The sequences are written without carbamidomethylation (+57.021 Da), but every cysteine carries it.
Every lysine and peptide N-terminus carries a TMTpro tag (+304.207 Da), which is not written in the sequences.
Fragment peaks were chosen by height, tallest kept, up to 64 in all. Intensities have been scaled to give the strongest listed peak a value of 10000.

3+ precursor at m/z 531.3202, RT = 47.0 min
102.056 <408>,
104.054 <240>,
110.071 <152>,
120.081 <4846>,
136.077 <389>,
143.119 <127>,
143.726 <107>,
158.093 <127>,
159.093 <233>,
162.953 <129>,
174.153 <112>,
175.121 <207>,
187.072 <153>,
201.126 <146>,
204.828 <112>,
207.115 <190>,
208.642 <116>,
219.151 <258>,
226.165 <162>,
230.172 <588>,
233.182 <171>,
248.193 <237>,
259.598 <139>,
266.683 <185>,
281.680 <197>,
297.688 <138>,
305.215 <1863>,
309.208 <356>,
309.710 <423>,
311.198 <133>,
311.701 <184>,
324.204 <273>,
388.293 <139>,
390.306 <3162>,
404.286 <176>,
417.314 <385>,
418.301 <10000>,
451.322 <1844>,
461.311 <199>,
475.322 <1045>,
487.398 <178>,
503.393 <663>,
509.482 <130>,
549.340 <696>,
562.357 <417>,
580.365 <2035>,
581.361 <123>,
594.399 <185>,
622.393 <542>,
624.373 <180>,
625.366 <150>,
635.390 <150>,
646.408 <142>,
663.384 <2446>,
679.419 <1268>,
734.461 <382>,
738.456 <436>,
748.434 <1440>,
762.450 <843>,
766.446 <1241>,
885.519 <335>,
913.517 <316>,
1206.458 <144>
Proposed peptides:
1. IGFGSFVEK (98%)
Modifications: only the fixed ones; Monoisotopic mass: 1590.9267 Da; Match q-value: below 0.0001; Order not fixed by the main ion series: none
Peak assignments: 418.301 = b(1), 120.081 = Imm-F, 390.306 = a(1), 580.365 = y(2), 305.215 = tag ion, 451.322 = y(1), 748.434 = b(5)-H2O, 679.419 = b(4), 766.446 = b(5), 475.322 = b(2), 622.393 = b(3), 562.357 = y(2)-H2O, 102.056 = Imm-E, 885.519 = a(6), 913.517 = b(6), 281.680 = y(2)-H2O++, 594.399 = a(3), 226.165 = y(1)++

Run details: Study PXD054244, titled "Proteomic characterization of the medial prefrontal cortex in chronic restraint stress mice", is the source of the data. Origin (species): Mus musculus. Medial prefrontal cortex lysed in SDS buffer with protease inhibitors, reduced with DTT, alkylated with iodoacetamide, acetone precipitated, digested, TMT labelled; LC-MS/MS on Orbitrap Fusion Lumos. Protein digestion was performed with trypsin. Spectra were acquired on Orbitrap Fusion Lumos.